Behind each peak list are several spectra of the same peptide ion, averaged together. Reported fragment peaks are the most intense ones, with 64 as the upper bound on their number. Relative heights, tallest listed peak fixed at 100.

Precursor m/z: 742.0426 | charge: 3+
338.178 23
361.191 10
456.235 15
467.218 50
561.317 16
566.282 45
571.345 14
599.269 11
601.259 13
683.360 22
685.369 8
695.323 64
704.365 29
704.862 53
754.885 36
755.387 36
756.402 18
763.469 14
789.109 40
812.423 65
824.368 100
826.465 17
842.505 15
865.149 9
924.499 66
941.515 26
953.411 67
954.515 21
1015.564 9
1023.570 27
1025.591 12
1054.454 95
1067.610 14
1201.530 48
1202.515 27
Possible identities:
1. LVNEVQAGLVFTEEEVEYR, probability 99%
Chemical formula: C99H154N24O34; Matched intensity: 58%; Bond coverage: 11 of 18; Order not fixed by the main ion series: L1-E4, V5-Q6, A7-L9, Y18-R19
Interpreted peaks:
338.178 23 y2
361.191 10 ?
456.235 15 b4
467.218 50 y3
561.317 16 ?
566.282 45 y4
571.345 14 ?
599.269 11 ?
601.259 13 y9++
683.360 22 b6
685.369 8 ?
695.323 64 y5
704.365 29 ?
704.862 53 ?
754.885 36 ?
755.387 36 ?
756.402 18 ?
763.469 14 ?
789.109 40 ?
812.423 65 ?
824.368 100 y6
826.465 17 ?
842.505 15 ?
865.149 9 ?
924.499 66 b9
941.515 26 ?
953.411 67 y7
954.515 21 ?
1015.564 9 ?
1023.570 27 b10
1025.591 12 ?
1054.454 95 y8
1067.610 14 ?
1201.530 48 y9
1202.515 27 y9 iso1

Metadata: Derived from Zea mays. Fragment ions were generated by CID.